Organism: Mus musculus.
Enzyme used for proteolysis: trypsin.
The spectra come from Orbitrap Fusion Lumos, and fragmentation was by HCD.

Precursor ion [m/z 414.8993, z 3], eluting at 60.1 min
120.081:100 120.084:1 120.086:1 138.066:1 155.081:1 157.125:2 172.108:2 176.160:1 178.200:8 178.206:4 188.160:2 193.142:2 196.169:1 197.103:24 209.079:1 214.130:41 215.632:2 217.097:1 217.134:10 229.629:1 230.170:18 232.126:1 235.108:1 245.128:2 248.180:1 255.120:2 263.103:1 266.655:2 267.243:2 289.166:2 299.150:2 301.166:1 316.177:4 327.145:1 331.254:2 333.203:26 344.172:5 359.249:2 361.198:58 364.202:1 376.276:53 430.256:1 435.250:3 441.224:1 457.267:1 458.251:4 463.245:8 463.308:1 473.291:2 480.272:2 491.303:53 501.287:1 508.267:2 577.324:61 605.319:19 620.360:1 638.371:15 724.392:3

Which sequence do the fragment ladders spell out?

Converting the precursor at m/z 414.8993 (3+) to neutral mass gives 1241.676 Da.

Starting from water plus a proton (19.018), the y series reads from the C-terminus:
y1 376.276: +357.258 = K(+229.16)
y2 491.303: +115.027 = D
y3 638.371: +147.068 = F
From the last y ion up to MH+: 604.31 = unidentified residues

Beginning at a proton (1.007), read the b ions from the N-terminus:
b2 214.130: +213.123 = perhaps G + R, or N + V (order unknown)
b3 361.198: +147.068 = F
b4 458.251: +97.053 = P
b5 605.319: +147.068 = F
Between the last b ion and the whole peptide (MH+ - H2O): 619.35 = unidentified residues

Together the steps give {213.123}FPFFDK[TMT6plex], with each open stretch written as its mass.

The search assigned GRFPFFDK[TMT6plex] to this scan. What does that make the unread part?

Gap 213.123 -> GR (213.123)
Calculated mass 1241.676 Da; observed 1241.676 Da.

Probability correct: 99%
Interpreted peaks:
y1 +K[TMT6plex] 376.276
y2 +D 491.303
y3 +F 638.371
b2 +GR 214.130
b3 +F 361.198
b4 +P 458.251
b4++ 229.629
b5 +F 605.319
y1-NH3 359.249
y2-H2O 473.291
y3-H2O 620.360
b2-NH3 197.103
b3-NH3 344.172
b4-NH3 441.224
a3 333.203
a4 430.256
a5 577.324
int FP-CO 217.134
int FD-CO 235.108
int FP 245.128
int FD 263.103
Imm-F 120.081
intact tag 230.170